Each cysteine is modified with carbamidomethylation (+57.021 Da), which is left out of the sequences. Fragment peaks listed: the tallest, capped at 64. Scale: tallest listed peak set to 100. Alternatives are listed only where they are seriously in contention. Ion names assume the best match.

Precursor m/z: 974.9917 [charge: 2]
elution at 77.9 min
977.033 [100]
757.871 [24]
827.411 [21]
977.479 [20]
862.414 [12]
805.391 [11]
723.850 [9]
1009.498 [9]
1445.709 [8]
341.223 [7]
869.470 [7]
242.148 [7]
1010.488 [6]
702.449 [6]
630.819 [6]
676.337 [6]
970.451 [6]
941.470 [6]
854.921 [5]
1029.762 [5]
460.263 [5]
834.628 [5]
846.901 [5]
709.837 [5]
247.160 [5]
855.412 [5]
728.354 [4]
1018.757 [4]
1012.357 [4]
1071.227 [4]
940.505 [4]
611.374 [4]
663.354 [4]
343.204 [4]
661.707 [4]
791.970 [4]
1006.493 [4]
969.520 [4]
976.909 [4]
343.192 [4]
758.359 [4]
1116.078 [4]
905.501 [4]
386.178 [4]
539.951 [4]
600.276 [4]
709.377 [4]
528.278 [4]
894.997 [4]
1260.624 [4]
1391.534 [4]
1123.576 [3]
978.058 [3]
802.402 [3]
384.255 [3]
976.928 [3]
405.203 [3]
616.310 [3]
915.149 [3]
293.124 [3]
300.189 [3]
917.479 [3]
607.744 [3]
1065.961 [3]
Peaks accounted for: 460.263: y3 | 676.337: y5 | 862.414: y6 | 1009.498: y7 | 1445.709: y11 | 242.148: b3 | 341.223: b4 | 827.411: b8 | 940.505: b9 | 405.203: b8-18^2
Assignment: GLAVYGEHIFWTDWVR (99%)
Modifications: none
Theoretical neutral mass: 1947.9632 Da
Bonds covered: 8 of 15
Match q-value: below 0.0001
Species: Homo sapiens
Neutral mass: 1947.969 Da
Order not shown by the fragments: G1-A3, G6-H8, T12-D13, W14-R16

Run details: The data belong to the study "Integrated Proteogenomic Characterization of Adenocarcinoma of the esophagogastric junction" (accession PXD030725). The sample analysed here came from Homo sapiens. Conditions of this sample: material: esophagogastric junction tissue. The digestion used trypsin. Instrument used: autoflex.